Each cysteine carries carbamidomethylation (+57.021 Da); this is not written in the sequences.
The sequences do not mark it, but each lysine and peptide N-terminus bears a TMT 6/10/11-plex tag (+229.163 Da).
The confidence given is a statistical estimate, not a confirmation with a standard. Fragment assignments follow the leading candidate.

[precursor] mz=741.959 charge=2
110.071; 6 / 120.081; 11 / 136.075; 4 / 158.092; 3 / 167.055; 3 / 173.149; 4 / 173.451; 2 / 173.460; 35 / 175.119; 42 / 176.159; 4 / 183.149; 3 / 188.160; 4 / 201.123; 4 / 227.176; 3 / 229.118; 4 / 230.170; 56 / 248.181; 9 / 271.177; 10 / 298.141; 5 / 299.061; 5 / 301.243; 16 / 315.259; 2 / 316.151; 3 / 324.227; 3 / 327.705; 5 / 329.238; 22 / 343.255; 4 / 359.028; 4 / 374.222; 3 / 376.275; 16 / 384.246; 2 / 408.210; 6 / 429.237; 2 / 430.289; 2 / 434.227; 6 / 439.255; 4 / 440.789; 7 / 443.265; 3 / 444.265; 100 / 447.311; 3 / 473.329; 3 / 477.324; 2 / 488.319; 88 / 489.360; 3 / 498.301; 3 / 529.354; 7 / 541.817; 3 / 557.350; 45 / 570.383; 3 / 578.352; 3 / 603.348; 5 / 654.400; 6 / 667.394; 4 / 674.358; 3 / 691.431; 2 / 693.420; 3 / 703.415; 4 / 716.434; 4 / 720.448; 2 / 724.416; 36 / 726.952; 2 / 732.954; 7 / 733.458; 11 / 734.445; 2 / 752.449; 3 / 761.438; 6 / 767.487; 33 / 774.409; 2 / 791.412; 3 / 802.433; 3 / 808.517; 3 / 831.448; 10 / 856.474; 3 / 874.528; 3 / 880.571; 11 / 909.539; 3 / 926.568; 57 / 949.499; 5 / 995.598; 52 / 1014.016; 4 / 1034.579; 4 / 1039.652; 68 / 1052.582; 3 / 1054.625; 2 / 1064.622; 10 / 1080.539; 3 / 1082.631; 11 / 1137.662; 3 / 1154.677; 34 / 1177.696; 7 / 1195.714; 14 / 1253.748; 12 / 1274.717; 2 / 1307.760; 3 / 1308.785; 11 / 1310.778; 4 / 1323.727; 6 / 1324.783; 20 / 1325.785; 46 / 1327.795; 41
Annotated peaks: y1 175.12, y4 488.32, y5 603.35, y6 716.43, y8 926.57, y9 1039.65, y10 1154.68, b1 329.24, b2 444.27, b3 557.35, b4 654.40, b5 767.49, b6 880.57, b7 995.60, b8 1082.63, b9 1195.71, y1-NH3 158.09, y2-NH3 271.18, y8-NH3 909.54, b8-H2O 1064.62, b9-H2O 1177.70, a1 301.24, a3 529.35, p-H2O++ 732.95, internal SL 201.12, internal LI 227.18, internal DL 229.12, internal IDS-H2O 298.14, internal IDS 316.15, internal LPL 324.23, internal LIDS 429.24, internal DLPL 439.26, tag ion 230.17, p-H2O++ M+1 733.46
Match: VDLPLIDSLIR, 99%
PTMs: only the fixed ones; Calculated mass: 1481.9020 Da; Explained intensity: 63%; Cleavages seen: 10 of 10; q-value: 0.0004; Order not shown by the fragments: none

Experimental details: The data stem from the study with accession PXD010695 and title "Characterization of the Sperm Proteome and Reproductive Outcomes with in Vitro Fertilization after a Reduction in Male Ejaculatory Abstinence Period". Taxonomy: Homo sapiens. The sample: material: sperm from semen; clinical group: normal. Protein digestion was performed with trypsin. The fragmentation method was HCD, and the measurements were made on Orbitrap Fusion.